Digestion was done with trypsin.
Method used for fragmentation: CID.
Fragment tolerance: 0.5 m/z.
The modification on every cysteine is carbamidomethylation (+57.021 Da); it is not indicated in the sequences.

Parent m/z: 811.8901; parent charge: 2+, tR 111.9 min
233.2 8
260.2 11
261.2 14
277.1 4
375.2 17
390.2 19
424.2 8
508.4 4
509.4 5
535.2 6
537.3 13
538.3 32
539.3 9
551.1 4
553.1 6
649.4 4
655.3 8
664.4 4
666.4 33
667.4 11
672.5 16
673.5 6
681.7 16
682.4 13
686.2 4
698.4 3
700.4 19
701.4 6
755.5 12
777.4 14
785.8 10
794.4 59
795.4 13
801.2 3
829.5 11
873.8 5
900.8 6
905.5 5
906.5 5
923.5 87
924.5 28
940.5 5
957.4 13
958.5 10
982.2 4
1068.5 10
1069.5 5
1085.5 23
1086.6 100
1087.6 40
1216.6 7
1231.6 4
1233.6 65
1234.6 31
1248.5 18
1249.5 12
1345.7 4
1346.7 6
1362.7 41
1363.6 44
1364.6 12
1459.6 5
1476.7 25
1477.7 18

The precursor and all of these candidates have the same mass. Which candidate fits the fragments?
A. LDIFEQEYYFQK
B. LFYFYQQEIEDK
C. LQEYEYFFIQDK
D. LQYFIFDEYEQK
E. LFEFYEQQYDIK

E, peptide LFEFYEQQYDIK.

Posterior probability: 0.99
Annotation: a2 = 233.2; y2 = 260.2; b2 = 261.2; y3 = 375.2; b3 = 390.2; a4 = 509.4; b4 = 537.3; y4 = 538.3; y4 isotope = 539.3; y5-NH3 = 649.4; y5 = 666.4; y5 isotope = 667.4; y10 2+ = 681.7; b5-H2O = 682.4; b5 = 700.4; b5 isotope = 701.4; y11 2+ = 755.5; y6-NH3 = 777.4; y6 = 794.4; y6 isotope = 795.4; b6 = 829.5; y7-H2O = 905.5; y7 = 923.5; y7 isotope = 924.5; b7-NH3 = 940.5; b7 = 957.4; b7 isotope = 958.5; b8-NH3 = 1068.5; b8 = 1085.5; y8 = 1086.6; y8 isotope = 1087.6; y9-NH3 = 1216.6; b9-NH3 = 1231.6; y9 = 1233.6; y9 isotope = 1234.6; b9 = 1248.5; b9 isotope = 1249.5; b10-NH3 = 1346.7; y10 = 1362.7; b10 = 1363.6; b10 isotope = 1364.6; b11-NH3 = 1459.6; b11 = 1476.7; b11 isotope = 1477.7